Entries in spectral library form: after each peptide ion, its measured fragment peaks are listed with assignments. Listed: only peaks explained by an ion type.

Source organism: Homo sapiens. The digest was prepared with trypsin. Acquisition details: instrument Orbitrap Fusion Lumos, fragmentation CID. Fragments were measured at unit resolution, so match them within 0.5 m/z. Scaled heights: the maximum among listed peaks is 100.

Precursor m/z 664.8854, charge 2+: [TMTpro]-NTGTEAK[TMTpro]
#1 419.3 (21.9) b(1)
#2 451.3 (24.8) y(1)
#3 520.2 (7.0) b(2)
#4 522.4 (33.6) y(2)
#5 577.4 (7.1) b(3)
#6 633.4 (20.5) y(3)-H2O
#7 651.3 (8.4) y(3)
#8 656.3 (100.0) precursor-H2O++
#9 678.4 (13.2) b(4)
#10 752.4 (5.8) y(4)
#11 807.5 (40.3) b(5)
#12 809.5 (14.8) y(5)
#13 878.5 (32.1) b(6)
#14 879.6 (9.8) b(6) iso1
#15 910.5 (44.7) y(6)
Reliability: confident

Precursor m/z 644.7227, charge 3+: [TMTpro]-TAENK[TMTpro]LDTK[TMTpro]
#1 406.2 (5.6) b(1)
#2 451.3 (10.8) y(1)
#3 552.4 (65.6) y(2)
#4 553.3 (6.7) y(2) iso1
#5 576.8 (8.9) b(5)++
#6 606.4 (9.5) b(3)
#7 633.3 (20.9) b(6)++
#8 639.0 (12.7) precursor-H2O+++
#9 664.0 (10.4) y(6)++
#10 667.4 (11.1) y(3)
#11 690.9 (100.0) b(7)++
#12 741.5 (8.7) b(8)++
#13 764.0 (10.9) y(8)++
#14 780.5 (5.5) y(4)
#15 1380.8 (11.6) b(7)
Reliability: confident